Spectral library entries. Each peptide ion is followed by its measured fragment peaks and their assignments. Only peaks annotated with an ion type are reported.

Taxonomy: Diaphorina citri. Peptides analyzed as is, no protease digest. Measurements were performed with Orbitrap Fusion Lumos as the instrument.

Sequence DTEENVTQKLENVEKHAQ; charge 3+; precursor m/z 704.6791
x=712.878 RelativeIntensity=100 id=y12^2+
x=189.087 RelativeIntensity=96 id=a2
x=819.434 RelativeIntensity=75 id=y14^2+
x=199.071 RelativeIntensity=74 id=b2-H2O
x=883.955 RelativeIntensity=69 id=y15^2+
x=825.419 RelativeIntensity=57 id=y7
x=355.171 RelativeIntensity=57 id=y3
x=612.315 RelativeIntensity=56 id=y5
x=328.114 RelativeIntensity=55 id=b3-H2O
x=110.071 RelativeIntensity=53 id=immonium H
x=875.443 RelativeIntensity=53 id=y15-NH3^2+
x=217.081 RelativeIntensity=49 id=b2
x=954.463 RelativeIntensity=49 id=y8
x=948.469 RelativeIntensity=46 id=y16^2+
x=483.266 RelativeIntensity=40 id=y4
x=762.415 RelativeIntensity=38 id=y13^2+
x=102.055 RelativeIntensity=36 id=immonium E
x=1067.547 RelativeIntensity=35 id=y9
x=147.076 RelativeIntensity=35 id=y1
x=939.971 RelativeIntensity=33 id=y16-NH3^2+
x=810.916 RelativeIntensity=32 id=y14-NH3^2+
x=939.481 RelativeIntensity=30 id=y16-H2O^2+
x=598.330 RelativeIntensity=28 id=y10^2+
x=1177.621 RelativeIntensity=26 id=y10-H2O
Confidence: very high

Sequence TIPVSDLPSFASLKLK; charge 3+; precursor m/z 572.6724
x=187.144 RelativeIntensity=100 id=a2
x=990.602 RelativeIntensity=48 id=y9
x=120.081 RelativeIntensity=39 id=immonium F
x=129.102 RelativeIntensity=38 id=y1-H2O
x=751.436 RelativeIntensity=33 id=y14^2+
x=215.139 RelativeIntensity=25 id=b2
x=512.273 RelativeIntensity=25 id=internal PVSDL
x=501.296 RelativeIntensity=24 id=y14^3+
x=399.186 RelativeIntensity=22 id=internal PVSD
x=197.129 RelativeIntensity=20 id=b2-H2O
x=653.375 RelativeIntensity=18 id=y12^2+
x=659.445 RelativeIntensity=16 id=y6
x=588.411 RelativeIntensity=15 id=y5
x=1305.736 RelativeIntensity=15 id=y12
x=495.803 RelativeIntensity=12 id=y9^2+
x=893.546 RelativeIntensity=11 id=y8
x=211.145 RelativeIntensity=10 id=internal IP
x=183.149 RelativeIntensity=9 id=internal IP-CO
x=806.517 RelativeIntensity=8 id=y7
x=201.124 RelativeIntensity=8 id=internal SL
x=187.108 RelativeIntensity=8 id=internal VS
x=284.160 RelativeIntensity=7 id=internal PVS
x=312.193 RelativeIntensity=7 id=b3
x=702.913 RelativeIntensity=7 id=y13^2+
x=330.226 RelativeIntensity=5 id=y6^2+
x=169.097 RelativeIntensity=5 id=internal VS-H2O
x=147.113 RelativeIntensity=5 id=y1
x=260.197 RelativeIntensity=5 id=y2
x=1103.692 RelativeIntensity=5 id=y10
x=388.294 RelativeIntensity=5 id=y3
x=229.118 RelativeIntensity=4 id=internal DL
x=159.077 RelativeIntensity=4 id=internal AS
x=1218.721 RelativeIntensity=4 id=y11
x=294.182 RelativeIntensity=4 id=b3-H2O
x=552.345 RelativeIntensity=4 id=y10^2+
x=130.086 RelativeIntensity=4 id=y1-NH3
Confidence: very high

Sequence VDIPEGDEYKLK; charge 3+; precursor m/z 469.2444
x=539.774 RelativeIntensity=100 id=y9^2+
x=129.102 RelativeIntensity=51 id=y1-H2O
x=852.447 RelativeIntensity=38 id=y7
x=215.102 RelativeIntensity=32 id=b2
x=981.490 RelativeIntensity=29 id=y8
x=187.108 RelativeIntensity=27 id=a2
x=147.113 RelativeIntensity=20 id=y1
x=260.197 RelativeIntensity=20 id=y2
x=1078.542 RelativeIntensity=16 id=y9
x=399.151 RelativeIntensity=12 id=internal PEGD
x=136.076 RelativeIntensity=10 id=immonium Y
x=551.358 RelativeIntensity=9 id=y4
x=130.086 RelativeIntensity=9 id=y1-NH3
x=530.771 RelativeIntensity=9 id=y9-H2O^2+
x=680.402 RelativeIntensity=8 id=y5
x=102.055 RelativeIntensity=8 id=immonium E
x=528.195 RelativeIntensity=7 id=internal PEGDE
x=388.291 RelativeIntensity=7 id=y3
x=242.186 RelativeIntensity=6 id=y2-H2O
Confidence: very high